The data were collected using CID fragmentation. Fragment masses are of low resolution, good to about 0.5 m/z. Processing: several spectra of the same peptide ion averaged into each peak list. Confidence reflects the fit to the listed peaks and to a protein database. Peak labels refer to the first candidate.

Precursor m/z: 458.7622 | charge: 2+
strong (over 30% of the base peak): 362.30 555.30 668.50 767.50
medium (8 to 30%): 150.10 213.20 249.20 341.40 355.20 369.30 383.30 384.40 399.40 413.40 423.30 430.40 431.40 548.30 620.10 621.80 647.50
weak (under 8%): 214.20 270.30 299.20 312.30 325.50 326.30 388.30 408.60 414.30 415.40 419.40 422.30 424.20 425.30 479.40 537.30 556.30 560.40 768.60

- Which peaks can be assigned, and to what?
  150.10 → y1
249.20 → y2
362.30 → y3
548.30 → y5
647.50 → y6
270.30 → b3
369.30 → b4
555.30 → b6
668.50 → b7
767.50 → b8
537.30 → b6-H2O
556.30 → b6 M+1
768.60 → b8 M+1

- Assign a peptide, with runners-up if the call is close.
  VGLVGEIVM (0.99)